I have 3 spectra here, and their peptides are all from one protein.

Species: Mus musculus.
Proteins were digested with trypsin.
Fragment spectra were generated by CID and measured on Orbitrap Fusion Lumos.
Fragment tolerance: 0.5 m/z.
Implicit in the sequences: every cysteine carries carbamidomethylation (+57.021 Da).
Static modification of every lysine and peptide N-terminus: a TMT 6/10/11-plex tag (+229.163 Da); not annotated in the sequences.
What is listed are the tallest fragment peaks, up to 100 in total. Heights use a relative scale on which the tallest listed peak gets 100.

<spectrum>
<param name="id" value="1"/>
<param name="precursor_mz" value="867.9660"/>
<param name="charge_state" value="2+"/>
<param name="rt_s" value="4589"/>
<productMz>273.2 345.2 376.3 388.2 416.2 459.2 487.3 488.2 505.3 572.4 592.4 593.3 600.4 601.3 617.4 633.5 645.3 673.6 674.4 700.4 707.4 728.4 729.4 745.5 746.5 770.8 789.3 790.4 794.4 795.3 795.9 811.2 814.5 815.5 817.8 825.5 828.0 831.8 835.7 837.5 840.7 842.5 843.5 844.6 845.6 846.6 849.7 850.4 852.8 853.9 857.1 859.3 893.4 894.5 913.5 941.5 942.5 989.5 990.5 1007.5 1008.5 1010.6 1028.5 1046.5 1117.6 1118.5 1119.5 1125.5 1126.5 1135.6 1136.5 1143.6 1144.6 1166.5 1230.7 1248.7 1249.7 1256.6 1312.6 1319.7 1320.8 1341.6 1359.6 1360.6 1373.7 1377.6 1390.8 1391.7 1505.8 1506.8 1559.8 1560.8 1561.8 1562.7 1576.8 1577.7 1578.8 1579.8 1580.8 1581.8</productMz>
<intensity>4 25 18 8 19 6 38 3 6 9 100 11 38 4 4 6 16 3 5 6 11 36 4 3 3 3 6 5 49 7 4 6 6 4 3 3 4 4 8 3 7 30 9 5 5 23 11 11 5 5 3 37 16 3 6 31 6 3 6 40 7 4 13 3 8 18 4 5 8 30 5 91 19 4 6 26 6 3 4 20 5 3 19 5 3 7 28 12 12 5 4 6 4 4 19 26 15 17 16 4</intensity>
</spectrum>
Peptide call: DAALQNVSDSEK
Estimated probability: 99%
Close rivals: none in contention
Fragment matches: {"345.2": "b1", "376.3": "y1", "388.2": "a2", "416.2": "b2", "459.2": "a3", "487.3": "b3", "488.2": "b3 iso1", "505.3": "y2", "572.4": "a4", "592.4": "y3", "593.3": "y3 iso1", "600.4": "b4", "601.3": "b4 iso1", "700.4": "a5", "707.4": "y4", "728.4": "b5", "729.4": "b5 iso1", "794.4": "y5", "795.3": "y5 iso1", "814.5": "a6", "825.5": "b6-NH3", "842.5": "b6", "843.5": "b6 iso1", "859.3": "precursor-H2O 2+", "893.4": "y6", "894.5": "y6 iso1", "913.5": "a7", "941.5": "b7", "942.5": "b7 iso1", "989.5": "y7-H2O", "990.5": "y7-NH3", "1007.5": "y7", "1008.5": "y7 iso1", "1010.6": "b8-H2O", "1028.5": "b8", "1117.6": "y8-H2O", "1118.5": "y8-NH3", "1119.5": "y8-NH3 iso1", "1125.5": "b9-H2O", "1126.5": "b9-NH3", "1135.6": "y8", "1136.5": "y8 iso1", "1143.6": "b9", "1144.6": "b9 iso1", "1248.7": "y9", "1249.7": "y9 iso1", "1319.7": "y10", "1320.8": "y10 iso1", "1341.6": "b11-H2O", "1359.6": "b11", "1360.6": "b11 iso1", "1373.7": "y11-NH3", "1390.8": "y11", "1391.7": "y11 iso1"}

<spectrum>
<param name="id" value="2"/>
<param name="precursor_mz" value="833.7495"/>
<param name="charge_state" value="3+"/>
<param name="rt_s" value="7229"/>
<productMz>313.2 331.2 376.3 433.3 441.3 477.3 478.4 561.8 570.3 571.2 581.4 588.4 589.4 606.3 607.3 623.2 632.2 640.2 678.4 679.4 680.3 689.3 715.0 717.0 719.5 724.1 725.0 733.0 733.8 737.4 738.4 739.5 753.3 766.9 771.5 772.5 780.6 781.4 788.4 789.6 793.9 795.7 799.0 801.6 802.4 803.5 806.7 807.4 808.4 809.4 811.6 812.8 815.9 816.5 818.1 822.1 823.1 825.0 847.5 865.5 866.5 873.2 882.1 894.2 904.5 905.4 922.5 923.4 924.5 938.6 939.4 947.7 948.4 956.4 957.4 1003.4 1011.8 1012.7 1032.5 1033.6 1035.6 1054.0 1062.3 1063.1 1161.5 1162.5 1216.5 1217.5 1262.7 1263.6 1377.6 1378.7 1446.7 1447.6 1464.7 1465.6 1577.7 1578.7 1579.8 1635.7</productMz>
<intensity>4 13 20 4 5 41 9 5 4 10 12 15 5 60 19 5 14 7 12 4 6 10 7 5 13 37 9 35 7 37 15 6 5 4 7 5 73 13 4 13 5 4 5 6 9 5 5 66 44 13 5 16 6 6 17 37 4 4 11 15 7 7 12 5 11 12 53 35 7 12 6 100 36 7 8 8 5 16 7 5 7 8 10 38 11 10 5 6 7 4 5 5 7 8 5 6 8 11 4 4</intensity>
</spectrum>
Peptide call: TPSYEPQETDSLGQMETK
Estimated probability: 99%
Close rivals: none in contention
Fragment matches: {"331.2": "b1", "376.3": "y1", "433.3": "y5 2+", "477.3": "y2", "478.4": "y2 iso1", "561.8": "y8 2+", "581.4": "b8 2+", "588.4": "y3-H2O", "606.3": "y3", "607.3": "y3 iso1", "632.2": "b9 2+", "678.4": "b4", "679.4": "b4 iso1", "680.3": "b10-H2O 2+", "689.3": "b10 2+", "719.5": "y4-H2O", "724.1": "b11-H2O 2+", "733.0": "b11 2+", "737.4": "y4", "738.4": "y4 iso1", "780.6": "b12-H2O 2+", "789.6": "b12 2+ or y12-H2O 2+", "807.4": "b5", "808.4": "b5 iso1", "818.1": "b13 2+", "865.5": "y5", "866.5": "y5 iso1", "882.1": "b14 2+", "904.5": "b6", "905.4": "y6-NH3", "922.5": "y6", "923.4": "y6 iso1", "938.6": "b15-H2O 2+", "947.7": "b15 2+", "1032.5": "b7", "1033.6": "b7 iso1", "1035.6": "y7", "1062.3": "b17 2+", "1161.5": "b8", "1162.5": "b8 iso1", "1262.7": "b9", "1263.6": "b9 iso1", "1377.6": "b10", "1378.7": "b10 iso1", "1446.7": "b11-H2O", "1447.6": "b11-NH3", "1464.7": "b11", "1577.7": "b12"}

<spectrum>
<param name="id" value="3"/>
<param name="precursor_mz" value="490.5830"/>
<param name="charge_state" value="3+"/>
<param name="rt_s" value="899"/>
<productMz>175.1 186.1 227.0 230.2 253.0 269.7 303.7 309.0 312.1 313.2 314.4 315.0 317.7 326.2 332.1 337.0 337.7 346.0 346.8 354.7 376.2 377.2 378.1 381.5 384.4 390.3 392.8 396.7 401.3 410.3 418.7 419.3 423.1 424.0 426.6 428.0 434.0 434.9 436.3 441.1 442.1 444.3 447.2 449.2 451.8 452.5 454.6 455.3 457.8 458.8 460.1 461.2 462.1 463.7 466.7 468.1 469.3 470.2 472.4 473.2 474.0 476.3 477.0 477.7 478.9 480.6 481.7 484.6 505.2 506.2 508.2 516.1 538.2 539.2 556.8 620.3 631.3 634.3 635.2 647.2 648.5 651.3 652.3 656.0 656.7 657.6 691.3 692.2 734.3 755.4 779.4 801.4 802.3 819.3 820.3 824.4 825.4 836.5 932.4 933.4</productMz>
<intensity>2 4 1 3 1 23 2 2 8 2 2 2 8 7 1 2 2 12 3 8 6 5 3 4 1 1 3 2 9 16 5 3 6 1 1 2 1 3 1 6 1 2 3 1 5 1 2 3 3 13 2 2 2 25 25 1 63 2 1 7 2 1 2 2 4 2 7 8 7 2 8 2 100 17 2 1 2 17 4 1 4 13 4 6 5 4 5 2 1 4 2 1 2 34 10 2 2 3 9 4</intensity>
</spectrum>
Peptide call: M(ox)QEGQLPEHR
Estimated probability: 99%
Close rivals: none in contention
Fragment matches: {"175.1": "y1", "269.7": "y4 2+", "312.1": "y2", "326.2": "y5 2+", "401.3": "b5-H2O 2+", "410.3": "b5 2+", "418.7": "y7 2+", "466.7": "b6 2+", "505.2": "b2", "506.2": "b2 iso1", "538.2": "y4", "539.2": "y4 iso1", "634.3": "b3 or y5-NH3", "651.3": "y5", "652.3": "y5 iso1", "691.3": "b4", "692.2": "b4 iso1", "779.4": "y6", "819.3": "b5", "820.3": "b5 iso1", "836.5": "y7", "932.4": "b6", "933.4": "b6 iso1"}

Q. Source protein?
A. Periplakin (Ppl, Q9R269).